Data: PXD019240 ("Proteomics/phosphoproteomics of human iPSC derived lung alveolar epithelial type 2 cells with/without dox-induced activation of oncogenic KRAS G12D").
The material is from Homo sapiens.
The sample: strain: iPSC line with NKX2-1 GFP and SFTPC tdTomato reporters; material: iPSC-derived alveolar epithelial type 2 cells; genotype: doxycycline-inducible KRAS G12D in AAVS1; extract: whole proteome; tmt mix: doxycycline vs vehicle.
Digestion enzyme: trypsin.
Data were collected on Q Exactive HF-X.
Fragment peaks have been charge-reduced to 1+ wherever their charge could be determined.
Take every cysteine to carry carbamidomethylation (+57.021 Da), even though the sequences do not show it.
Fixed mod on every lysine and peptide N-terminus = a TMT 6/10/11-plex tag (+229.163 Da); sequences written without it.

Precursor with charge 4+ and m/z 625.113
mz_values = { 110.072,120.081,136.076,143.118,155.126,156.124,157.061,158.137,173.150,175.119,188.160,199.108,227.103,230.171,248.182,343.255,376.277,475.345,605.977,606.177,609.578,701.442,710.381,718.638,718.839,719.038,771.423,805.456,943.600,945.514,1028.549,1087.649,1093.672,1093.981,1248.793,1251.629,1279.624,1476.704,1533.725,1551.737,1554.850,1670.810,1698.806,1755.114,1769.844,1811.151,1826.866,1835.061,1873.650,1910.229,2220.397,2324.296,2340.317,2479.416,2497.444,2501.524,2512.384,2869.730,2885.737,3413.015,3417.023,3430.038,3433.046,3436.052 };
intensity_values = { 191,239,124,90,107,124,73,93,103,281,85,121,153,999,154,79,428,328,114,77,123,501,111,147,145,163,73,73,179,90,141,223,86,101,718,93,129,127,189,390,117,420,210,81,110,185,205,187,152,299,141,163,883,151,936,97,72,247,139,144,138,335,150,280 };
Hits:
1) LQKDLEGLSQRHEEK - fairly confident
Mods: only the fixed ones; Elemental formula: C100[13C]12H188N27[15N]3O33; Bonds covered: 4 of 14; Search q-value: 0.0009; Protein match: Myosin-9 (MYH9, P35579); Taxon: Homo sapiens; Residues whose order the peaks leave open: Q2-D4, L5-R11, H12-E14
Peak assignments: 110.072 = immonium H, 230.171 = whole tag, 343.255 = b1, 376.277 = y1, 771.423 = y4, 943.600 = b4, 1554.850 = y11, 2497.444 = prec